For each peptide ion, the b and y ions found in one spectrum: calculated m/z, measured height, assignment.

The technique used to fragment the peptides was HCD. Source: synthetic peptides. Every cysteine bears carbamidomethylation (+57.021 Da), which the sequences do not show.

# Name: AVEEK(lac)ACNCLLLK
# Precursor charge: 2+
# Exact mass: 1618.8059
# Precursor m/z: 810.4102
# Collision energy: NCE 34
147.113  511 = y1
171.113  1000 = b2
260.197  604 = y2
300.155  387 = b3
373.281  401 = y3
429.198  176 = b4
486.365  200 = y4
487.716  340 = b8++
629.314  96 = b5
700.351  57 = b6

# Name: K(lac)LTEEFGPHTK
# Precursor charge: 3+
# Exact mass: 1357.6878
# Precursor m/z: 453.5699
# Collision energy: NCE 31
147.113  1000 = y1
241.640  115 = y4++
248.160  155 = y2
270.150  193 = y5++
272.652  37 = b4++
314.207  191 = b2
343.685  100 = y6++
415.255  204 = b3
472.727  106 = y8++
482.272  287 = y4
523.251  194 = y9++
539.294  496 = y5
544.298  160 = b4
556.275  118 = b9++
579.793  48 = y10++
673.340  159 = b5
686.362  222 = y6
815.405  111 = y7
944.447  53 = y8
1045.495  27 = y9

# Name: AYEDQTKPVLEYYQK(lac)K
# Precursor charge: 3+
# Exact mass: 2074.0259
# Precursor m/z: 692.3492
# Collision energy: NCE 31
147.113  840 = y1
235.108  1000 = b2
319.679  59 = y4++
347.229  661 = y2
364.150  169 = b3
418.693  75 = b7++
467.219  76 = b8++
475.287  803 = y3
479.177  154 = b4
573.295  7 = b10++
607.236  52 = b5
620.335  69 = y9++
638.351  390 = y4
708.284  208 = b6
734.906  71 = y11++
798.935  34 = y12++
801.414  614 = y5
836.378  44 = b7
856.449  295 = y13++
920.970  396 = y14++
930.457  576 = y6
1002.502  66 = y15++
1032.500  102 = b9
1043.541  192 = y7
1142.609  18 = y8
1145.584  7 = b10
1239.662  855 = y9
1274.626  59 = b11
1367.757  28 = y10
1437.690  14 = b12
1468.805  37 = y11

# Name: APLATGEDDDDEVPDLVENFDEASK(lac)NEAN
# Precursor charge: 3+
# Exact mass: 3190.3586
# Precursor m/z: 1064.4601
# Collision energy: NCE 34
133.061  650 = y1
169.097  109 = b2
204.098  334 = y2
282.181  257 = b3
333.140  36 = y3
353.218  210 = b4
447.183  105 = y4
454.266  139 = b5
511.287  73 = b6
640.330  236 = b7
647.299  86 = y5
734.332  49 = y6
755.357  120 = b8
805.369  30 = y7
870.384  197 = b9
985.411  231 = b10
1100.438  483 = b11
1229.480  1000 = b12
1310.550  317 = y11
1328.549  938 = b13
1540.629  157 = b15
1653.713  33 = b16

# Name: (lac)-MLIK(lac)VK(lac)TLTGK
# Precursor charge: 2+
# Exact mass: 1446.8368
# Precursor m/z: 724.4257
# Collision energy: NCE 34
147.113  79 = y1
204.069  218 = b1
204.134  245 = y2
305.182  415 = y3
317.153  1000 = b2
365.214  6 = b5++
418.266  173 = y4
430.237  422 = b3
509.811  148 = y8++
519.314  402 = y5
566.353  52 = y9++
630.353  241 = b4
719.430  604 = y6
729.422  69 = b5
818.498  717 = y7
1018.614  804 = y8
1131.698  271 = y9
1244.782  53 = y10

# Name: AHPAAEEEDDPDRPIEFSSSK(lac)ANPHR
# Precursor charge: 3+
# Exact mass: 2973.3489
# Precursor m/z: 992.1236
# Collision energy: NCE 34
175.119  226 = y1
209.103  917 = b2
849.440  251 = y14++
955.479  1000 = y16++
1012.993  219 = y17++
1264.070  126 = y21++
1299.589  198 = y22++
1383.634  703 = y24++